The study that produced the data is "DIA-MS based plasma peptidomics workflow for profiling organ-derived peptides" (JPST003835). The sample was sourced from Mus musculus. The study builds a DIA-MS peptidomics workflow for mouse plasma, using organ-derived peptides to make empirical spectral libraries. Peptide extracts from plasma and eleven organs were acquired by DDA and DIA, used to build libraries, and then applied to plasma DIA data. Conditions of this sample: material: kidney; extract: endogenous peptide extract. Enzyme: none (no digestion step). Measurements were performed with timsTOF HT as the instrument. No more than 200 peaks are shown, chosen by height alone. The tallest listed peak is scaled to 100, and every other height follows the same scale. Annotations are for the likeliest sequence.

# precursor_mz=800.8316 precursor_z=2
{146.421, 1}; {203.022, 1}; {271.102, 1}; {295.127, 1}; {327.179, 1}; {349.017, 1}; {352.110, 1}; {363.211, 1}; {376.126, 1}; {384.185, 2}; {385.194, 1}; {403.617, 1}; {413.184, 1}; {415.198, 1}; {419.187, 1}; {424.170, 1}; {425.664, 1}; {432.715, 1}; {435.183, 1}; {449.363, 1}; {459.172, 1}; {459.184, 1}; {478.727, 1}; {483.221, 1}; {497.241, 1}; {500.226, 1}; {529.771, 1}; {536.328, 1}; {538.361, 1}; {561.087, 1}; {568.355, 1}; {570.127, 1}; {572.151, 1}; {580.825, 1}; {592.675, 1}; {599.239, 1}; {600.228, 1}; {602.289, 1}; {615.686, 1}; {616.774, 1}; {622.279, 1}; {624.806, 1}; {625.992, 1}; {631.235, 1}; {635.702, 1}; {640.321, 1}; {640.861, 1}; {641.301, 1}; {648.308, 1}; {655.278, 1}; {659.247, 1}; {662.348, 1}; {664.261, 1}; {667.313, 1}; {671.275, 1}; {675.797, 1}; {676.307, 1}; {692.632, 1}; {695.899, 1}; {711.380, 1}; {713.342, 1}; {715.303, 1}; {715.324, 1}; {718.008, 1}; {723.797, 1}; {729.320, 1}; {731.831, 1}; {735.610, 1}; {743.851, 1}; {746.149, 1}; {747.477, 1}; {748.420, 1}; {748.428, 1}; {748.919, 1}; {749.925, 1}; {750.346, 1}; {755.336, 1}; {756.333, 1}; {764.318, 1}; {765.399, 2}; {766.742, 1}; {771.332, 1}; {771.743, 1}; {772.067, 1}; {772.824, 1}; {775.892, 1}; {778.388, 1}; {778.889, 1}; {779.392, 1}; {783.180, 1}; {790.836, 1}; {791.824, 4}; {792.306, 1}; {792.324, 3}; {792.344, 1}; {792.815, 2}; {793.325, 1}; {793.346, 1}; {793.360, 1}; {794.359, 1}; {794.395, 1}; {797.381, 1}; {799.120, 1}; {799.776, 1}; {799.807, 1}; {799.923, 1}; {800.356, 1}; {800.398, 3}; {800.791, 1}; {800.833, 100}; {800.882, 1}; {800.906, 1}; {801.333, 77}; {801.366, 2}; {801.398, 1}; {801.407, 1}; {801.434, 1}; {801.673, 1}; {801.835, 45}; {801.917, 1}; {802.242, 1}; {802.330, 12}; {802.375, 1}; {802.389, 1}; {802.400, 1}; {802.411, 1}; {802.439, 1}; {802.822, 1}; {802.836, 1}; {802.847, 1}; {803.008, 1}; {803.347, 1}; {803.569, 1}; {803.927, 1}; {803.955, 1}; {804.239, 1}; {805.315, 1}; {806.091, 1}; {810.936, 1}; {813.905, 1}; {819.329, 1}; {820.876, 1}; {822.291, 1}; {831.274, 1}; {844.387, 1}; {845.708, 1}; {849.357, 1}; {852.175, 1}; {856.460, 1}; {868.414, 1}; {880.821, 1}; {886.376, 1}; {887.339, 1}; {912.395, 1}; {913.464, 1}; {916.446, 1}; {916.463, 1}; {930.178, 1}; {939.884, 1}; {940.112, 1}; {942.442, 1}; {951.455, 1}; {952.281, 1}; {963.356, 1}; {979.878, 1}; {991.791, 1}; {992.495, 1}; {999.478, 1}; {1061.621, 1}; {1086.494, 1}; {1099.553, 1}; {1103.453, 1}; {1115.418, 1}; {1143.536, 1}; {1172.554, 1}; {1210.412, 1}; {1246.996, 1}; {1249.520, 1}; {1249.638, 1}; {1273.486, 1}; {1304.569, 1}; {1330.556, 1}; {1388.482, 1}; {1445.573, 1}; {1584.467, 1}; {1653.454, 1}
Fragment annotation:
271.102: y2 +DH
384.185: y3 +L
715.303: y6 +TDD
755.336: b6
886.376: b7 +M
1330.556: b11
1445.573: b12 +D
435.183: b7-17^2
600.228: b10-18^2
791.824: p-18^2
792.306: p-17^2
800.833: p^2
756.333: b6 M+1
792.324: p-18^2 M+1
801.333: p^2 M+1
Assignment: RPQEEDMTDDLDH
P(correct): 80%